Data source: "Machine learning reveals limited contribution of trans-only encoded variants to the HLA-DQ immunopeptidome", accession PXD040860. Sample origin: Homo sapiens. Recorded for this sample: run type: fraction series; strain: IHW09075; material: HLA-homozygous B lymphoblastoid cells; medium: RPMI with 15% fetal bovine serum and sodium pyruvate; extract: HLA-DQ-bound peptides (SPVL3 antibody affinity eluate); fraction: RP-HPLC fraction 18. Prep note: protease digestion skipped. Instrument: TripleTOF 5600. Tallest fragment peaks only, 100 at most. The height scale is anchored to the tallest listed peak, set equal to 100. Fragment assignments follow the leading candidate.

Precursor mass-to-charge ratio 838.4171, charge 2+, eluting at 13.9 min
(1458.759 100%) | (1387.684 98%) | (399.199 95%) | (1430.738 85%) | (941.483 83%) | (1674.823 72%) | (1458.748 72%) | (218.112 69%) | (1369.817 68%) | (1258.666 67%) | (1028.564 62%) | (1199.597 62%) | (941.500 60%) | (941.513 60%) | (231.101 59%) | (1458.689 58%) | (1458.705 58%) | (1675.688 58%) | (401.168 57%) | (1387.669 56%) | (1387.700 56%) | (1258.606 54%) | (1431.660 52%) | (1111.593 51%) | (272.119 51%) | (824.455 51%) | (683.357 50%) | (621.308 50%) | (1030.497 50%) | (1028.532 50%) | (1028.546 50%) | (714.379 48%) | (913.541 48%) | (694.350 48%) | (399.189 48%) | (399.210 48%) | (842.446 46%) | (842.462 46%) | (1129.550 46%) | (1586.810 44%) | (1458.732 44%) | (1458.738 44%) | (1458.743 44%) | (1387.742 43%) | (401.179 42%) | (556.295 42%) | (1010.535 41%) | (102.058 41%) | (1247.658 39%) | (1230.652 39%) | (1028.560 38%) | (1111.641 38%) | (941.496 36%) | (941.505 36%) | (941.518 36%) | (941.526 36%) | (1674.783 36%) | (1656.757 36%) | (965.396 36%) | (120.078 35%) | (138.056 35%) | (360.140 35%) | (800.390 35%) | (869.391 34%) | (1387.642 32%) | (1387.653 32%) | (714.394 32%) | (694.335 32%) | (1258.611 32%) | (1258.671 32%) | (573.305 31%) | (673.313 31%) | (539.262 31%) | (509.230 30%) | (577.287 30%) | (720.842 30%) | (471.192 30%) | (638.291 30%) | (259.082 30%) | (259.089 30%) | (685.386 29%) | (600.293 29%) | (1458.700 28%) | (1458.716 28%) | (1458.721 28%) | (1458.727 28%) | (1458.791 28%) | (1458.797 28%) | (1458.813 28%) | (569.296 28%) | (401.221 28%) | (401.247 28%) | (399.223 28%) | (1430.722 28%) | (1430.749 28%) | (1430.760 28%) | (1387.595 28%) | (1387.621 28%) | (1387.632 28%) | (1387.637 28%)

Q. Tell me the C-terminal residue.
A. Alanine, A.

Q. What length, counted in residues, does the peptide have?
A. The peptide is 15 residues long.

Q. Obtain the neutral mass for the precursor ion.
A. It comes to 1674.820 Da, via (m/z − 1.00728) × 2.

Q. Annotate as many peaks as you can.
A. y2 (218.112) | b13 (1458.705) | y4-NH3 (401.168) | b12 (1387.669) | b10-H2O (1111.593) | y3-NH3 (272.119) | b11-NH3++ (621.308) | b9 (1028.532) | b6 (714.379) | b7 (842.446) | b10-H2O++ (556.295) | b9-H2O (1010.535) | immonium E (102.058) | b8 (941.505) | int TEE (360.140) | b12++ (694.335) | b11 (1258.611) | b13-H2O++ (720.842) | a13 (1430.722)

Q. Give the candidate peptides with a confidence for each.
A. IDISERQVSTEEAQA
Reliability: 99%

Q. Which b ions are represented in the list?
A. b6, b7, b8, b9, b11, b12 and b13.

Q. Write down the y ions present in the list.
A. y2.